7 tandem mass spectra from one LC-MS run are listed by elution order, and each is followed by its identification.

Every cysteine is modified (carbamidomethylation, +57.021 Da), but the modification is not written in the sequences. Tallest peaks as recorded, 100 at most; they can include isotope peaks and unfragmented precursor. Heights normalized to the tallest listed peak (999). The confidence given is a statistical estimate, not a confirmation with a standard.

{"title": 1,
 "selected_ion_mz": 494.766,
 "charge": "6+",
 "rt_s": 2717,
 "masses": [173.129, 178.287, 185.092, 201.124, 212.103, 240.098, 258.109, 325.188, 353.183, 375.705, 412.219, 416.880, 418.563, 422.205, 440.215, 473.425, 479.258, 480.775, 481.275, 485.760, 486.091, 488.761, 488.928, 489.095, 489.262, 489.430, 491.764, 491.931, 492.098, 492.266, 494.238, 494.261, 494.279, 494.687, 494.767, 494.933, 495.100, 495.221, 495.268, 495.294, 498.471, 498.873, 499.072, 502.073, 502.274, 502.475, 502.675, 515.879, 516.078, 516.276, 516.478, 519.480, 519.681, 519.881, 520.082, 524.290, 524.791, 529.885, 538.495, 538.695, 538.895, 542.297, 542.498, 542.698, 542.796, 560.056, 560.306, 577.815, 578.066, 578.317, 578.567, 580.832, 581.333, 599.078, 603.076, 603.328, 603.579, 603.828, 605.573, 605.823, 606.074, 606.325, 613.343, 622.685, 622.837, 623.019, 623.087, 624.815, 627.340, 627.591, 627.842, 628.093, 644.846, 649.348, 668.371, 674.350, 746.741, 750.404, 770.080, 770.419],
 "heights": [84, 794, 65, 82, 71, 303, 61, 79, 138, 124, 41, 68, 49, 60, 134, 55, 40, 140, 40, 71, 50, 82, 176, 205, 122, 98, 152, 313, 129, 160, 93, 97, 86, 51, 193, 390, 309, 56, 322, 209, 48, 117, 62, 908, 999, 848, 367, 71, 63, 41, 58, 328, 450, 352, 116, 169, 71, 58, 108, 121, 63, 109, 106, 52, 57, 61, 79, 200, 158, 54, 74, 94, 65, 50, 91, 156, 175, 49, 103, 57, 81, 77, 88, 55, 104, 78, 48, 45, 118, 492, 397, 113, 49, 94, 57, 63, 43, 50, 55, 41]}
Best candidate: EQLSPTAAYHLVHEQVISPLHSHLTR
Estimated confidence: 90%
Runners-up: -
Mods: none
Chemical formula: C132H207N39O39
Explained intensity: 25%
Ions assigned: b2-H2O 240.10; b2 258.11; b3-H2O 353.18; y6^2 375.71; b4-H2O 440.22; y8^2 480.78; y8^2 iso1 481.28; parent-H2O^6 491.76; parent-NH3^6 491.93; parent-NH3^6 iso1 492.10; parent-NH3^6 iso2 492.27; parent^6 494.77; parent^6 iso1 494.93; parent^6 iso2 495.10; parent^6 iso3 495.27; y9^2 524.29; y9^2 iso1 524.79; y10^2 580.83; y10^2 iso1 581.33; y5 613.34; y16^3 622.69; y16^3 iso1 623.02; y17^3 668.37; y6 750.40; y20^3 770.08; y20^3 iso1 770.42

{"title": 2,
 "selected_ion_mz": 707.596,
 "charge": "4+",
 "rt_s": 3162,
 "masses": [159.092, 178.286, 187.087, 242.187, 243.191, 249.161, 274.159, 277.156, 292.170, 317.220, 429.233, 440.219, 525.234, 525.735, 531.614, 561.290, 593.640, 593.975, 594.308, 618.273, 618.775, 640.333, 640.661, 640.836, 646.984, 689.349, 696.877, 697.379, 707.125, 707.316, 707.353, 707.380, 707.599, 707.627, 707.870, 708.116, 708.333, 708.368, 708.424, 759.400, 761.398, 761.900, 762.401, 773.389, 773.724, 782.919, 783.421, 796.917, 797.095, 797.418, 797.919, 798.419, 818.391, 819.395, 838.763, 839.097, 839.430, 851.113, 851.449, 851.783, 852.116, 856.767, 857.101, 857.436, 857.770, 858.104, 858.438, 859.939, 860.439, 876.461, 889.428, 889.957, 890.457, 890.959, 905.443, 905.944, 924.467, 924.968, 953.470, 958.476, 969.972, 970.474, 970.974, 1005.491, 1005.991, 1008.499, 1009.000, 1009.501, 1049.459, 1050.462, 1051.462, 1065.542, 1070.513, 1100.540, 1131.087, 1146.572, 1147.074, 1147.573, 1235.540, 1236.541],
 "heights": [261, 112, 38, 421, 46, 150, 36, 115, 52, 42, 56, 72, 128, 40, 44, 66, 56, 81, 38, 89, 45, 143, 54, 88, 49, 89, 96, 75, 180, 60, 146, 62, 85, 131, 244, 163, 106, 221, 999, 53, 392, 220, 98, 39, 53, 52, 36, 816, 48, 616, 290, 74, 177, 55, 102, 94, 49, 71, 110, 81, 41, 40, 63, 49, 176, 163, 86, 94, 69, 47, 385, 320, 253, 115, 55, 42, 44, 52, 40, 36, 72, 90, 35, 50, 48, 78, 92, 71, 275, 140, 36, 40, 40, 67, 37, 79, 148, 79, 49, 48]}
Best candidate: NRVPEIRPAMDLEAWCAEQDEGLK
Estimated confidence: 99%
Runners-up: -
Mods: only the fixed ones
Chemical formula: C120H191N35O40S2
Explained intensity: 55%
Ions assigned: W immonium 159.09; y2-H2O 242.19; y2-H2O iso1 243.19; y3 317.22; y4-NH3 429.23; y9^2 525.23; y9^2 iso1 525.74; b14^3 531.61; y5 561.29; b15^3 593.64; b15^3 iso1 593.98; b15^3 iso2 594.31; y10^2 618.27; y10^2 iso1 618.78; b11^2 640.33; b11^2 iso1 640.84; b16^3 646.98; y6 689.35; b12^2 696.88; b12^2 iso1 697.38; parent^4 707.60; b13^2 761.40; b13^2 iso1 761.90; b13^2 iso2 762.40; b14^2 796.92; b14^2 iso1 797.42; b14^2 iso2 797.92; b14^2 iso3 798.42; y7 818.39; y7 iso1 819.40; y8 889.43; b15^2 889.96; b15^2 iso1 890.46; b15^2 iso2 890.96; b16^2 969.97; b16^2 iso1 970.47; b16^2 iso2 970.97; b17^2 1005.49; b17^2 iso1 1005.99; y9 1049.46; y9 iso1 1050.46; y9 iso2 1051.46; y10 1235.54; y10 iso1 1236.54

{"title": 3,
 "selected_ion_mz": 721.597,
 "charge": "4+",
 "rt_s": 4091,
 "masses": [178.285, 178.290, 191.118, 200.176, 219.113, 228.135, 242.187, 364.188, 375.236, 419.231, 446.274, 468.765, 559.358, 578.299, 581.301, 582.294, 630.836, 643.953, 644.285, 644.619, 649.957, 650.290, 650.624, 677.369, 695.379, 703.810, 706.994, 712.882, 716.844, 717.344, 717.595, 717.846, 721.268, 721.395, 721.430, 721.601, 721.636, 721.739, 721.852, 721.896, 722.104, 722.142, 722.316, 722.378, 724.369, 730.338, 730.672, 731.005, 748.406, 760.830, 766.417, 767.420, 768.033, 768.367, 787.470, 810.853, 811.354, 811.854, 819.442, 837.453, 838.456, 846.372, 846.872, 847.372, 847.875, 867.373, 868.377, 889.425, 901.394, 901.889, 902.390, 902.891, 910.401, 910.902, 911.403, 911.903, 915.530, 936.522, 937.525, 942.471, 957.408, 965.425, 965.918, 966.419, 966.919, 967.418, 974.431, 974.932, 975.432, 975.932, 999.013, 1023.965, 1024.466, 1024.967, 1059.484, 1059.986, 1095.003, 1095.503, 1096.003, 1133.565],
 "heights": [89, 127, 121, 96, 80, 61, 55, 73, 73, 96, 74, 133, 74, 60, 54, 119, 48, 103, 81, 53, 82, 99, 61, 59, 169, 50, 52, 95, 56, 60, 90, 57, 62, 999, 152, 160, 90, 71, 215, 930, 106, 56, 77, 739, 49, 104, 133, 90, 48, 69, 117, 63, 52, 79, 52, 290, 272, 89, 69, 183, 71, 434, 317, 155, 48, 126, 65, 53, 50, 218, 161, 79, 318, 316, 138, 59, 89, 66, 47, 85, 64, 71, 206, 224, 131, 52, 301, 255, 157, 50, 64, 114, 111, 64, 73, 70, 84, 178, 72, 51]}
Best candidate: FASYLIAAVQQATNGHCAICETMAQK
Estimated confidence: 99%
Runners-up: -
Mods: only the fixed ones
Chemical formula: C123H195N35O39S3
Explained intensity: 61%
Ions assigned: a2 191.12; b2 219.11; int VQ 228.14; int SYL 364.19; y5 578.30; b5 582.29; y17^3 649.96; y17^3 iso1 650.29; y17^3 iso2 650.62; b6-H2O 677.37; b6 695.38; parent-NH3^4 717.34; parent-NH3^4 iso1 717.60; parent-NH3^4 iso2 717.85; parent^4 721.60; parent^4 iso1 721.85; parent^4 iso2 722.10; y20^3 730.34; y20^3 iso1 730.67; y20^3 iso2 731.01; b7-H2O 748.41; b7 766.42; b7 iso1 767.42; y21^3 768.03; y21^3 iso1 768.37; y14^2 810.85; y14^2 iso1 811.35; y14^2 iso2 811.85; b8-H2O 819.44; b8 837.45; b8 iso1 838.46; y15^2 846.37; y15^2 iso1 846.87; y15^2 iso2 847.37; y15^2 iso3 847.88; y7 867.37; y7 iso1 868.38; y16-H2O^2 901.39; y16-NH3^2 901.89; y16-NH3^2 iso1 902.39; y16-NH3^2 iso2 902.89; y16^2 910.40; y16^2 iso1 910.90; y16^2 iso2 911.40; y16^2 iso3 911.90; b9 936.52; b9 iso1 937.53; y17-H2O^2 965.43; y17-NH3^2 965.92; y17-NH3^2 iso1 966.42; y17-NH3^2 iso2 966.92; y17-NH3^2 iso3 967.42; y17^2 974.43; y17^2 iso1 974.93; y17^2 iso2 975.43; y17^2 iso3 975.93; y18^2 1023.97; y18^2 iso1 1024.47; y18^2 iso2 1024.97; y19^2 1059.48; y19^2 iso1 1059.99; y20^2 1095.00; y20^2 iso1 1095.50; y20^2 iso2 1096.00

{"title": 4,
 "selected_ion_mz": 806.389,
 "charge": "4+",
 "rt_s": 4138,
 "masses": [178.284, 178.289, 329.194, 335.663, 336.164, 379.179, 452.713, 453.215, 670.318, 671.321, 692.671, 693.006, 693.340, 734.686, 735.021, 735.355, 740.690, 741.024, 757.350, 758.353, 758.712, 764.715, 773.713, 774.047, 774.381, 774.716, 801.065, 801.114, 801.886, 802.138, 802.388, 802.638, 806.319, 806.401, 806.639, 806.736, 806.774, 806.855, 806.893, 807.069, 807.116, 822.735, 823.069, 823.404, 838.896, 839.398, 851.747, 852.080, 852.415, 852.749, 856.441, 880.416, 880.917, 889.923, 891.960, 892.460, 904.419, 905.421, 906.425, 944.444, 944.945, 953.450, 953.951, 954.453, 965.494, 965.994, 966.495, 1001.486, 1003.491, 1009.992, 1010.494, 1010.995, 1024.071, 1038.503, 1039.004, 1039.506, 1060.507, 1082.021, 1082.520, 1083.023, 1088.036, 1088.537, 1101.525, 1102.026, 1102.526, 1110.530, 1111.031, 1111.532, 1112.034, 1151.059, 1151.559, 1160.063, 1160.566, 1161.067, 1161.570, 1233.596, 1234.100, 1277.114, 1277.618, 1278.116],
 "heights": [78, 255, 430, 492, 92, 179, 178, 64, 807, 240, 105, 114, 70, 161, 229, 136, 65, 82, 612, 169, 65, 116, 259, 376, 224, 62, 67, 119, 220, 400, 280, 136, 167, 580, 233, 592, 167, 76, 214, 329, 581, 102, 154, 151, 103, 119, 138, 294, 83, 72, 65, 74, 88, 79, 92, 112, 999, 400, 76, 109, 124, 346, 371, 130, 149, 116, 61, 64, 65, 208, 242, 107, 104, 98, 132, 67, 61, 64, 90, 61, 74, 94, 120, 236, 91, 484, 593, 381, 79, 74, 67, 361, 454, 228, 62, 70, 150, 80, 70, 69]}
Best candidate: EYYEKDEELHQVLTQIGSGVFSPEDPGR
Estimated confidence: 99%
Runners-up: -
Mods: none
Chemical formula: C142H212N36O50
Explained intensity: 74%
Ions assigned: y3 329.19; y6^2 335.66; y6^2 iso1 336.16; y7^2 379.18; y8^2 452.71; y8^2 iso1 453.22; y6 670.32; y6 iso1 671.32; b17^3 692.67; b17^3 iso1 693.01; b17^3 iso2 693.34; b19^3 740.69; b19^3 iso1 741.02; y7 757.35; y7 iso1 758.35; b20^3 773.71; b20^3 iso1 774.05; b20^3 iso2 774.38; b20^3 iso3 774.72; parent-H2O^4 801.89; parent-NH3^4 802.14; parent-NH3^4 iso1 802.39; parent-NH3^4 iso2 802.64; b21^3 822.74; b21^3 iso1 823.07; b21^3 iso2 823.40; b13^2 838.90; b13^2 iso1 839.40; b22^3 851.75; b22^3 iso1 852.08; b22^3 iso2 852.42; b22^3 iso3 852.75; b14-H2O^2 880.42; b14-H2O^2 iso1 880.92; y8 904.42; y8 iso1 905.42; y8 iso2 906.43; b15-H2O^2 944.44; b15-H2O^2 iso1 944.95; b15^2 953.45; b15^2 iso1 953.95; b15^2 iso2 954.45; b16-NH3^2 1001.49; y9 1003.49; b16^2 1009.99; b16^2 iso1 1010.49; b16^2 iso2 1011.00; b17^2 1038.50; b17^2 iso1 1039.00; b17^2 iso2 1039.51; y10 1060.51; b18^2 1082.02; b18^2 iso1 1082.52; b18^2 iso2 1083.02; b19-H2O^2 1101.53; b19-NH3^2 1102.03; b19-NH3^2 iso1 1102.53; b19^2 1110.53; b19^2 iso1 1111.03; b19^2 iso2 1111.53; b19^2 iso3 1112.03; b20-H2O^2 1151.06; b20-H2O^2 iso1 1151.56; b20^2 1160.06; b20^2 iso1 1160.57; b20^2 iso2 1161.07; b20^2 iso3 1161.57; b21^2 1233.60; b21^2 iso1 1234.10; b22^2 1277.11; b22^2 iso1 1277.62; b22^2 iso2 1278.12

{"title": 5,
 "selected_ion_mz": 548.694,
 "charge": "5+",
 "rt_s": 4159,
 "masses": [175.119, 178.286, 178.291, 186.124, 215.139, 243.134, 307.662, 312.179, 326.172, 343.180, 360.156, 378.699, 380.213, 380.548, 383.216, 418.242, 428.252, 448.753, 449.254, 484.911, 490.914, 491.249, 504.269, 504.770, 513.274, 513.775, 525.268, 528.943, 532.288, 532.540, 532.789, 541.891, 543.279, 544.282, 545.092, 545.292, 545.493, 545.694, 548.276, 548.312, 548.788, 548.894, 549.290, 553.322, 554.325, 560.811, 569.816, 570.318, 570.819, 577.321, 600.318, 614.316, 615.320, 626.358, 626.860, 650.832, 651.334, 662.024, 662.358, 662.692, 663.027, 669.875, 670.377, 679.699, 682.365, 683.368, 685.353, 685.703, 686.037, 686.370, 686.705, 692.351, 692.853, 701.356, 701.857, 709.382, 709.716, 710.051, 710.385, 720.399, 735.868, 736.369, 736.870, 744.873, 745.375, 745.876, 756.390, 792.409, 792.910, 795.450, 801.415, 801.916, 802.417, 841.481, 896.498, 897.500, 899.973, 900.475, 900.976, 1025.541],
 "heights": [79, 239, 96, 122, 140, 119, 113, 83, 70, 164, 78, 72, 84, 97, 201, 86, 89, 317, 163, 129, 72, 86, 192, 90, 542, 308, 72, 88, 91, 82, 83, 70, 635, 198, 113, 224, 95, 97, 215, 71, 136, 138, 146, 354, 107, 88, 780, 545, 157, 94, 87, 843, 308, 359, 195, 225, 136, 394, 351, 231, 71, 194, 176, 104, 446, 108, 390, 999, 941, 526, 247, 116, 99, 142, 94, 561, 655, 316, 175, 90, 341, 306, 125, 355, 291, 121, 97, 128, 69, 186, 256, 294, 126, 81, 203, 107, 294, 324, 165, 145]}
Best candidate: KAIDDAAAGKPFDTSLLETLEGLAHR
Estimated confidence: 99%
Runners-up: -
Mods: none
Chemical formula: C120H195N33O40
Explained intensity: 90%
Ions assigned: y1 175.12; int GK 186.12; int TL 215.14; int LE 243.13; b6^2 307.66; y2 312.18; b7^2 343.18; int PFD 360.16; b8^2 378.70; y10^3 380.21; y10^3 iso1 380.55; y3 383.22; b4 428.25; y8^2 448.75; y8^2 iso1 449.25; y9-H2O^2 504.27; y9-H2O^2 iso1 504.77; y9^2 513.27; y9^2 iso1 513.78; b5-H2O 525.27; b5 543.28; b5 iso1 544.28; parent-H2O^5 545.09; parent-NH3^5 545.29; parent-NH3^5 iso1 545.49; parent-NH3^5 iso2 545.69; y5 553.32; y5 iso1 554.33; y10-H2O^2 560.81; y10^2 569.82; y10^2 iso1 570.32; y10^2 iso2 570.82; y16^3 600.32; b6 614.32; b6 iso1 615.32; y11^2 626.36; y11^2 iso1 626.86; b13^2 650.83; b13^2 iso1 651.33; y18^3 662.02; y18^3 iso1 662.36; y18^3 iso2 662.69; y18^3 iso3 663.03; y12^2 669.88; y12^2 iso1 670.38; y6 682.37; y6 iso1 683.37; b7 685.35; y19^3 685.70; y19^3 iso1 686.04; y19^3 iso2 686.37; y19^3 iso3 686.71; b14-H2O^2 692.35; b14-H2O^2 iso1 692.85; b14^2 701.36; b14^2 iso1 701.86; y20^3 709.38; y20^3 iso1 709.72; y20^3 iso2 710.05; y20^3 iso3 710.39; y13^2 720.40; b15-H2O^2 735.87; b15-H2O^2 iso1 736.37; b15-H2O^2 iso2 736.87; b15^2 744.87; b15^2 iso1 745.38; b15^2 iso2 745.88; b8 756.39; b16-H2O^2 792.41; b16-H2O^2 iso1 792.91; y7 795.45; b16^2 801.42; b16^2 iso1 801.92; b16^2 iso2 802.42; y8 896.50; y8 iso1 897.50; y16^2 899.97; y16^2 iso1 900.48; y16^2 iso2 900.98; y9 1025.54

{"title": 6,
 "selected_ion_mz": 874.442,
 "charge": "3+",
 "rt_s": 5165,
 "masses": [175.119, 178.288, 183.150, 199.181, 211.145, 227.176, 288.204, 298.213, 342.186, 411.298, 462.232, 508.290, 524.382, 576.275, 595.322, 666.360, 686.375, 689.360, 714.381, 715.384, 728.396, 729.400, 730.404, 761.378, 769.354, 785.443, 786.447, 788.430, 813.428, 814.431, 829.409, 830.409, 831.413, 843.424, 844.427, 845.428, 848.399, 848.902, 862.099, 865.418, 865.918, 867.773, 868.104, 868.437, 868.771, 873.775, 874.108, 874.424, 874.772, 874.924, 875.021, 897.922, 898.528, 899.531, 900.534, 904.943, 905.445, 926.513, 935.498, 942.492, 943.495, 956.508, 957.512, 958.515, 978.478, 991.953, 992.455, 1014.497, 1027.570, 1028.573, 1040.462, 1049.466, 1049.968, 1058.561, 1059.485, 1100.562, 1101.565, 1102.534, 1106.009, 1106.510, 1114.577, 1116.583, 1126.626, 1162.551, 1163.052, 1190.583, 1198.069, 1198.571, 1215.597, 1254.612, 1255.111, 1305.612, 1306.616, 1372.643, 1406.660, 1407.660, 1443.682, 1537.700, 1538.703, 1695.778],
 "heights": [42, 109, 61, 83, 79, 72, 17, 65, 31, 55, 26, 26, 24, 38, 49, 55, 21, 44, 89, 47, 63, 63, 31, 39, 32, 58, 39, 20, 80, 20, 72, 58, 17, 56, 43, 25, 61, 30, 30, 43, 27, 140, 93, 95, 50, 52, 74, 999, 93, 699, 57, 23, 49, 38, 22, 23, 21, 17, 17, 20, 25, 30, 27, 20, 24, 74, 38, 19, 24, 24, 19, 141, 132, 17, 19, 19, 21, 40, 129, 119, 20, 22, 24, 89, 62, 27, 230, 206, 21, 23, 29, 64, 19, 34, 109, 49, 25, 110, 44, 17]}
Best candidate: ILALIDGMVDHASDDELFASGYLR
Estimated confidence: 99%
Runners-up: -
Mods: none
Chemical formula: C116H181N29O38S
Explained intensity: 32%
Ions assigned: y1 175.12; a2 199.18; b2 227.18; y2 288.20; b3 298.21; b4 411.30; y4 508.29; b5 524.38; y5 595.32; y6 666.36; y7 813.43; y7 iso1 814.43; b16^2 848.40; b16^2 iso1 848.90; y16^2 897.92; b17^2 904.94; b17^2 iso1 905.45; y8 926.51; b18^2 978.48; y18^2 991.95; y18^2 iso1 992.46; y19-H2O^2 1040.46; y19^2 1049.47; y19^2 iso1 1049.97; y20^2 1106.01; y20^2 iso1 1106.51; y21^2 1162.55; y21^2 iso1 1163.05; y22^2 1198.07; y22^2 iso1 1198.57; y23^2 1254.61; y23^2 iso1 1255.11; y12 1372.64; y13 1443.68

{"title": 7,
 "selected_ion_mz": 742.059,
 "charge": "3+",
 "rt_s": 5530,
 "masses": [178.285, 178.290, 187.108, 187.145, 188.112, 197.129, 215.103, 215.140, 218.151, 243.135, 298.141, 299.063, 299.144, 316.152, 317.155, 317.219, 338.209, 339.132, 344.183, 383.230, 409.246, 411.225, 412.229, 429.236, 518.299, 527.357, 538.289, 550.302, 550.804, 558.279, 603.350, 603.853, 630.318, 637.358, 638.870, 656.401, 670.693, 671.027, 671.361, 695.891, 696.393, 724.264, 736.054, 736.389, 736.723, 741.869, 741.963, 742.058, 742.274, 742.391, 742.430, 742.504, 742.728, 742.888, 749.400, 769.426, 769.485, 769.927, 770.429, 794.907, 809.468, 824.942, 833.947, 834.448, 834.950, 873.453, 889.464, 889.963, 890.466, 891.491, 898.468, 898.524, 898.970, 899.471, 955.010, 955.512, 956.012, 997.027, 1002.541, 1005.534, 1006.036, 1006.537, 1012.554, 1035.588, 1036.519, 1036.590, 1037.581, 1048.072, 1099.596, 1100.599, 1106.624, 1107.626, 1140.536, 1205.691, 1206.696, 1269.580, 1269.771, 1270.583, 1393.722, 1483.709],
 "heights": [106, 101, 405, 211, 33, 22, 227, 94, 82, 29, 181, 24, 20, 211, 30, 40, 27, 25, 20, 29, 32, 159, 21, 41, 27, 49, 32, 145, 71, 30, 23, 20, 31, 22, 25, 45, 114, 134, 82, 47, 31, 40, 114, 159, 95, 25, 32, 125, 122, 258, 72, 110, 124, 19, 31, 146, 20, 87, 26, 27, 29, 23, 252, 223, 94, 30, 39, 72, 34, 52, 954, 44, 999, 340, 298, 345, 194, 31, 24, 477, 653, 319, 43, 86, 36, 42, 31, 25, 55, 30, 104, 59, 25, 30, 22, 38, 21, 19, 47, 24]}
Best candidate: [-17.0265]-QLLAEVQSICPPGVTIM[+15.9949]NVR
Estimated confidence: 90%
Runners-up: -
Mods: cyclisation to pyroglutamate on the N-terminus and oxidation on M17
Chemical formula: C96H162N26O30S2
Explained intensity: 13%
Ions assigned: a2 197.13; b3 338.21; b4 409.25; y10-CH4SO^2 518.30; b5 538.29; y10^2 550.30; y10^2 iso1 550.80; y11^2 630.32; b6 637.36; parent-H2O^3 736.05; parent-H2O^3 iso1 736.39; parent-H2O^3 iso2 736.72; parent^3 742.06; parent^3 iso1 742.39; parent^3 iso2 742.73; y6 749.40; y9 1002.54; y10 1099.60; y10 iso1 1100.60

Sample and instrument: Organism: Escherichia coli. Conditions of this sample: fraction: peptide SEC fraction 7. Protein cleavage by trypsin. Mass spectrometer: Orbitrap Fusion Lumos. Fragmentation method: HCD.